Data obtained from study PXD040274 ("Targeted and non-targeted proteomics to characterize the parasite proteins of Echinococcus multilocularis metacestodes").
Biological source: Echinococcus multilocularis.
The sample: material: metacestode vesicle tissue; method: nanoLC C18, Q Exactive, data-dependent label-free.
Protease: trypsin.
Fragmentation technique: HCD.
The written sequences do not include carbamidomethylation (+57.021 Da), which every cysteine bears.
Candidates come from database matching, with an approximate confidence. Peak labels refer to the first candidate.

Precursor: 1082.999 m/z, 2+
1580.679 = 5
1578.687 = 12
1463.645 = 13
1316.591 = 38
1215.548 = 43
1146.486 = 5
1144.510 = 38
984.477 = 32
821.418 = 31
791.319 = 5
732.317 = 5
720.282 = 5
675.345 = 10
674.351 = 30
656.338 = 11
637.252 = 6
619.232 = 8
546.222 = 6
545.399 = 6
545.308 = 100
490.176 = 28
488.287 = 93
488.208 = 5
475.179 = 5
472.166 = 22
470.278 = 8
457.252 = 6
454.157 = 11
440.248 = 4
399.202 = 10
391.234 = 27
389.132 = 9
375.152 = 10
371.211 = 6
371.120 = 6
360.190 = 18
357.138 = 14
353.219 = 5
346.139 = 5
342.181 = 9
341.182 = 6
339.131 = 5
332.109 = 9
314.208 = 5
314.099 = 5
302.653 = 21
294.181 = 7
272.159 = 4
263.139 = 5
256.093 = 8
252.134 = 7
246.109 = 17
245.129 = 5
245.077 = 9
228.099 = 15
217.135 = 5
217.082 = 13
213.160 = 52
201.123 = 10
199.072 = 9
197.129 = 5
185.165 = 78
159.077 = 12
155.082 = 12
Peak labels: 294.18 = y2, 391.23 = y3, 488.29 = y4, 545.31 = y5, 674.35 = y6, 821.42 = y7, 984.48 = y8, 1144.51 = y9, 1215.55 = y10, 1316.59 = y11, 1578.69 = y13, 213.16 = b2, 314.21 = b3, 470.28 = y4-H2O, 656.34 = y6-H2O, 353.22 = b4-H2O, 440.25 = b5-H2O, 185.17 = a2, 155.08 = int(GP), 159.08 = int(TG), 199.07 = int(SE-H2O), 201.12 = int(VT), 217.08 = int(SE), 217.14 = int(PF-CO), 228.10 = int(TGS-H2O), 245.08 = int(ED), 245.13 = int(PF), 246.11 = int(TGS), 252.13 = int(GPP), 314.10 = int(SED-H2O), 332.11 = int(SED), 342.18 = int(PPF), 375.15 = int(TGSE), 389.13 = int(GSED), 399.20 = int(GPPF)
Proposed sequence: LVTGSEDFTACYFEGPPFK, probability 0.99
Modified residues: only the fixed ones; Theoretical neutral mass: 2163.9823 Da; Bond coverage: 13 of 18; From protein: Actin interacting protein 1 (EmuJ_000994400, A0A068YBR6); Position in protein: 161-179; Species: Echinococcus multilocularis; Measured neutral mass: 2163.983 Da; Residues the ladder does not order: L1-V2, G4-E6, D7-F8, F18-K19